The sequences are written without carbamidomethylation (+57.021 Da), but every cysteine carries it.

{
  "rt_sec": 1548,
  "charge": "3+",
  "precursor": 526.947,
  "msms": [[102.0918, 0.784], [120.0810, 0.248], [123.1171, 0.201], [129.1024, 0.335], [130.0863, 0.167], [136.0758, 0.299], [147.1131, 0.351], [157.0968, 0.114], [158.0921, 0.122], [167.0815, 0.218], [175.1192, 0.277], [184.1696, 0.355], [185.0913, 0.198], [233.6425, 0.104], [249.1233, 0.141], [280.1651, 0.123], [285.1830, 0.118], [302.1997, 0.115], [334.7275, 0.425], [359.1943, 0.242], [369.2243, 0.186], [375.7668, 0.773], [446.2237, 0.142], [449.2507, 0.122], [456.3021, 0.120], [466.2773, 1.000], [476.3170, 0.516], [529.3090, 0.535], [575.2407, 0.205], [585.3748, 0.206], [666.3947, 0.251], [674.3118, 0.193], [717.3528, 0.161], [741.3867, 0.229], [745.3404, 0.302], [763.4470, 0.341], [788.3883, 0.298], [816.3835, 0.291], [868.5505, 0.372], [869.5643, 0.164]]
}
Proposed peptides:
#1 SRDSEVAAPSLPPPR [high, 99%]
Molecular formula: C67H111N21O23
Calculated mass: 1577.8162 Da
Intensity explained: 30%
Observed mass: 1577.819 Da
Stretches of unproven order: S1-E5, S10-L11
Fragment assignments: 158.0921 y1-NH3, 175.1192 y1, 233.6425 y4 2+, 369.2243 y3, 449.2507 y4-NH3, 466.2773 y4, 575.2407 b5, 666.3947 y6, 674.3118 b6, 763.4470 y7, 788.3883 a8, 816.3835 b8

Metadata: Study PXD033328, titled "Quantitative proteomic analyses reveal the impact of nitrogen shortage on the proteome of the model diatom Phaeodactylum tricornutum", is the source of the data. Organism of origin: Phaeodactylum tricornutum. Enzyme used for proteolysis: trypsin. MS instrument: Q Exactive HF | fragmentation: HCD.